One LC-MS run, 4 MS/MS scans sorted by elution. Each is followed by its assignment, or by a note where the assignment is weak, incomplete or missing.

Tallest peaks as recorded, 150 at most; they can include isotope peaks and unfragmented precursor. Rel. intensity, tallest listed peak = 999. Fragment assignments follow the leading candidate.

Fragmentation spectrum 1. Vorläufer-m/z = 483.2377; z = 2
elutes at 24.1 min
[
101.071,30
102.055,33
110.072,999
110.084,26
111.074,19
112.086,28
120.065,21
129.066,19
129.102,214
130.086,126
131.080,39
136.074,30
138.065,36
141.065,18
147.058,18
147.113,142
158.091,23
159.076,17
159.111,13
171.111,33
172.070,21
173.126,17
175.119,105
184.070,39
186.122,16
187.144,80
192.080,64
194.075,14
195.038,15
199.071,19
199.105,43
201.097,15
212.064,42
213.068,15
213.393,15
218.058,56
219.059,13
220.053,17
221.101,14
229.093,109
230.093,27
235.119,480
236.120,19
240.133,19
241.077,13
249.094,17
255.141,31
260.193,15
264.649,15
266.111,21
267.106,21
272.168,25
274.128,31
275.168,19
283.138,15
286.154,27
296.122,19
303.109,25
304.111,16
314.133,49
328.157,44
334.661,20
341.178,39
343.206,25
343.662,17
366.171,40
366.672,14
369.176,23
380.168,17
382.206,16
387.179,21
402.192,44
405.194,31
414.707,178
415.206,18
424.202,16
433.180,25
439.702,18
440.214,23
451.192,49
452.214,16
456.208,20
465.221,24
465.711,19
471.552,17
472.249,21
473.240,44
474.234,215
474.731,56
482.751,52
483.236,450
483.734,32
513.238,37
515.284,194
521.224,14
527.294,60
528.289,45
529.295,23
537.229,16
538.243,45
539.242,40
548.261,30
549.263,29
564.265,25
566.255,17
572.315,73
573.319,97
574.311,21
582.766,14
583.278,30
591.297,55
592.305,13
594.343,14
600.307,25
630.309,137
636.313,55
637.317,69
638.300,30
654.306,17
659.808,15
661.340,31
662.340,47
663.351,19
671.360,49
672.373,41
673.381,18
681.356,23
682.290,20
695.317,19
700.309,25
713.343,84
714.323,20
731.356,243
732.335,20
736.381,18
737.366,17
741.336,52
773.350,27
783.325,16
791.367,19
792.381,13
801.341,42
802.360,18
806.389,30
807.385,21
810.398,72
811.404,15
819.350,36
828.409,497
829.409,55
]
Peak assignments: 110.072 [imm H], 111.074 [imm H iso1], 129.102 [y1-H2O], 130.086 [y1-NH3], 131.080 [internal AS-CO], 141.065 [internal AS-H2O], 147.113 [y1], 159.076 [internal AS], 171.111 [internal PT-CO], 199.105 [internal PT], 235.119 [b2], 236.120 [b2 iso1], 296.122 [internal PTD-H2O], 314.133 [internal PTD], 369.176 [internal LD(-18.01)AS], 414.707 [y8^2+], 415.206 [y8^2+ iso1], 433.180 [b4-H2O], 451.192 [b4], 474.234 [parent-H2O^2+], 483.236 [parent^2+], 483.734 [parent^2+ iso1], 515.284 [y5], 630.309 [y6], 713.343 [y7-H2O], 714.323 [b7-H2O], 731.356 [y7], 732.335 [b7], 810.398 [y8-H2O], 811.404 [y8-H2O iso1], 828.409 [y8], 829.409 [y8 iso1]
Top candidate: HPTDLD(-18.01)ASK
Estimated confidence: 0.75
Could also be: HPTDLDAS(-18.01)K (confidence 0.10); none of these (confidence 0.15)
The site of the modification is ambiguous.
Protein match: Creatine kinase S-type, mitochondrial (Ckmt2, Q6P8J7) | Residues: 141-149 | Neutral mass: 964.461 Da

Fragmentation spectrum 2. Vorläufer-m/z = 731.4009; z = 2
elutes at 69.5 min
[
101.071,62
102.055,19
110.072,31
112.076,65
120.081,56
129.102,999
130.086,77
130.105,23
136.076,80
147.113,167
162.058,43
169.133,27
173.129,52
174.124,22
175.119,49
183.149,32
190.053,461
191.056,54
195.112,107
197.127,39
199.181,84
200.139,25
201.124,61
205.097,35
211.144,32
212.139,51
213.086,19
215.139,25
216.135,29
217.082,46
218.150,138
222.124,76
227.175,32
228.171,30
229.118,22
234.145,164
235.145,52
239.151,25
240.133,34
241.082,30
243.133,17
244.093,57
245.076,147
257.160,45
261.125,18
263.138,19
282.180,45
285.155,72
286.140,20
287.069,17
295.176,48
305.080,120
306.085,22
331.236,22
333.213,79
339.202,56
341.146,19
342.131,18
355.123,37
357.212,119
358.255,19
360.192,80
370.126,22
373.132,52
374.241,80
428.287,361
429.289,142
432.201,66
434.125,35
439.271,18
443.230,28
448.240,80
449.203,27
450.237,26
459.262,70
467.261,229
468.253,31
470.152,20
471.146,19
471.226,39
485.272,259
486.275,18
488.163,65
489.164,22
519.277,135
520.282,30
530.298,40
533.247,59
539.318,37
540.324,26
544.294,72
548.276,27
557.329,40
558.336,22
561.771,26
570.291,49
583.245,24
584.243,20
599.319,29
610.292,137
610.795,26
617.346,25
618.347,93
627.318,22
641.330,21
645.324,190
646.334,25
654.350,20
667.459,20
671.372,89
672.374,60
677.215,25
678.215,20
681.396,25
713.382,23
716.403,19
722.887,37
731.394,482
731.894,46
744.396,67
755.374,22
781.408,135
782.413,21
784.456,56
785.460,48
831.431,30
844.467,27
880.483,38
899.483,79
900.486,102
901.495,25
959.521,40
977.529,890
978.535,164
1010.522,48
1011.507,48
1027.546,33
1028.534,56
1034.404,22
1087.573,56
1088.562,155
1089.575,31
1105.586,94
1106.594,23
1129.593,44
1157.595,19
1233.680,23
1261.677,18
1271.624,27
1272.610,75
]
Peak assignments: 101.071 [imm Q], 102.055 [a1], 129.102 [y1-H2O], 130.086 [y1-NH3], 130.105 [y1-H2O iso1], 136.076 [imm Y], 147.113 [y1], 201.124 [a2], 216.135 [y2-H2O], 229.118 [b2], 234.145 [y2], 286.140 [internal VAD], 333.213 [y3], 339.202 [b3-H2O], 357.212 [b3], 360.192 [internal PVY], 448.240 [y4], 449.203 [internal YVAD], 459.262 [internal PVYV], 467.261 [b4-H2O], 485.272 [b4], 486.275 [b4 iso1], 519.277 [y5], 520.282 [y5 iso1], 530.298 [internal PVYVA], 544.294 [y10-H2O^2+], 617.346 [y11^2+], 618.347 [y6], 645.324 [internal PVYVAD], 681.396 [b6], 722.887 [parent-NH3^2+], 781.408 [y7], 782.413 [y7 iso1], 880.483 [y8], 959.521 [y9-H2O], 977.529 [y9], 978.535 [y9 iso1], 1087.573 [y10-H2O], 1088.562 [y10-NH3], 1105.586 [y10], 1106.594 [y10 iso1], 1129.593 [b10], 1233.680 [y11]
Top candidate: (+27.99)-TVKQPVYVADVSK
Estimated confidence: 0.80
Could also be: T(+27.99)VKQPVYVADVSK (confidence 0.05); none of these (confidence 0.15)
The site of the modification is ambiguous.
Protein match: NADH dehydrogenase [ubiquinone] 1 alpha subcomplex subunit 9, mitochondrial (Ndufa9, Q9DC69) | Residues: 235-247 | Neutral mass: 1460.787 Da

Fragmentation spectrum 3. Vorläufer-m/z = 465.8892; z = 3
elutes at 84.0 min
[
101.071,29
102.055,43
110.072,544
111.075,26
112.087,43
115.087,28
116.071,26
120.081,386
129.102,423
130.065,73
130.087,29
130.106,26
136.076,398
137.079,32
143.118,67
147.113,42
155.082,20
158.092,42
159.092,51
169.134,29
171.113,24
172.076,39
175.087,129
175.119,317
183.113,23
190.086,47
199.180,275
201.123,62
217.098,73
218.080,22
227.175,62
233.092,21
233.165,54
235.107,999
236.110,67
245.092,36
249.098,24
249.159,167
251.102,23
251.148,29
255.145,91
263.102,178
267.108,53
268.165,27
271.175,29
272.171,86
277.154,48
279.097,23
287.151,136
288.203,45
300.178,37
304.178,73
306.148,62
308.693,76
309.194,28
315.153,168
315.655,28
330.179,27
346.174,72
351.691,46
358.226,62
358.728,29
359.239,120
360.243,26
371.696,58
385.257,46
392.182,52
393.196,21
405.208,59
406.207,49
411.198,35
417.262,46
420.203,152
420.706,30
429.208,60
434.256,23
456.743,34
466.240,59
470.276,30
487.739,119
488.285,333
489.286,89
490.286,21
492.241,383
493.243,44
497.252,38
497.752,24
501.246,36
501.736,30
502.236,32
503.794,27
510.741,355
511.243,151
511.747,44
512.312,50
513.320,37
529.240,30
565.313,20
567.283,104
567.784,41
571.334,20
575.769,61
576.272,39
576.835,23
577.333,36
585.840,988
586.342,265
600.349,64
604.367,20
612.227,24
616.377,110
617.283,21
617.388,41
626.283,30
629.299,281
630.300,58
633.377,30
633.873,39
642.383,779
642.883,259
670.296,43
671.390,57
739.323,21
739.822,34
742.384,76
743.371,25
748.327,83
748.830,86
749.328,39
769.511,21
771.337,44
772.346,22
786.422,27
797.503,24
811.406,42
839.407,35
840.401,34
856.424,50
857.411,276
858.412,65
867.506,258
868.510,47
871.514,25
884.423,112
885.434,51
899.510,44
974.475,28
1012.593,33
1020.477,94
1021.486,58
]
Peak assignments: 102.055 [imm E], 110.072 [imm H], 111.075 [imm H iso1], 112.087 [imm R-NH3], 120.081 [imm F], 136.076 [imm Y], 137.079 [imm Y iso1], 158.092 [y1-NH3], 175.119 [y1], 235.107 [a2], 236.110 [a2 iso1], 245.092 [b2-H2O], 249.159 [internal IY-CO], 251.102 [internal YS(+27.99)-CO], 251.148 [internal LH], 263.102 [b2], 277.154 [internal IY], 279.097 [internal YS(+27.99)], 306.148 [y5-H2O^2+], 315.153 [y5^2+], 315.655 [y5^2+ iso1], 371.696 [y6^2+], 392.182 [internal IYS(+27.99)], 405.208 [y3], 420.203 [y7-H2O^2+], 420.706 [y7-H2O^2+ iso1], 429.208 [y7^2+], 492.241 [y4], 493.243 [y4 iso1], 501.736 [y8-H2O^2+], 502.236 [y8-H2O^2+ iso1], 510.741 [y8^2+], 511.243 [y8^2+ iso1], 511.747 [y8^2+ iso2], 529.240 [internal YS(+27.99)LH], 567.283 [y9^2+], 567.784 [y9^2+ iso1], 629.299 [y5], 630.300 [y5 iso1], 742.384 [y6], 839.407 [y7-H2O], 857.411 [y7], 858.412 [y7 iso1], 1020.477 [y8], 1021.486 [y8 iso1]
Top candidate: DFIYS(+27.99)LHSTER
Estimated confidence: 0.90
Mass error: -0.6 ppm | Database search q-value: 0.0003 | Protein match: Transmembrane protein 65 (Tmem65, Q4VAE3) | Residues: 68-78 | Neutral mass: 1394.646 Da

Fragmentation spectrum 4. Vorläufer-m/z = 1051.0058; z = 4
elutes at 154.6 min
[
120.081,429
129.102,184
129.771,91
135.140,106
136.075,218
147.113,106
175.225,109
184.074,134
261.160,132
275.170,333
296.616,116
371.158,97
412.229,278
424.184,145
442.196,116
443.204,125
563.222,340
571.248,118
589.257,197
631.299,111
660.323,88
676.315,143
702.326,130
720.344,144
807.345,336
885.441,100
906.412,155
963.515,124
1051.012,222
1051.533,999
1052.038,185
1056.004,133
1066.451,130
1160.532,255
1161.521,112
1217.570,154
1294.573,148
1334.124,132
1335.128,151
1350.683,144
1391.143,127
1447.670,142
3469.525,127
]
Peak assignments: 120.081 [imm F], 129.102 [y1-H2O], 147.113 [y1], 261.160 [internal FI], 275.170 [y3], 371.158 [b4-H2O], 412.229 [y4], 442.196 [b5-H2O], 563.222 [y5], 589.257 [b6-H2O], 676.315 [y6], 720.344 [b7], 807.345 [y7], 906.412 [y8], 1066.451 [y9], 1160.532 [y20^2+], 1294.573 [y11], 1334.124 [y23^2+]
Top candidate: ATESAFIASTDDVLISFLPLAHMFETVVEC(+57.02)VMLC(+47.98)HGAK
Estimated confidence: 0.40
Could also be: none of these (confidence 0.60)
Neutral mass: 4199.994 Da

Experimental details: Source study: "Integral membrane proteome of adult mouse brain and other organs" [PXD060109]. Species: Mus musculus. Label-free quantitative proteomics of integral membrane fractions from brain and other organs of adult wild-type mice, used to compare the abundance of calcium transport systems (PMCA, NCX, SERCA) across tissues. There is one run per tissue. Conditions of this sample: genotype: wild type; material: heart; extract: integral membrane fraction (carbonate-extracted); time: adult. The proteins underwent trypsin digestion.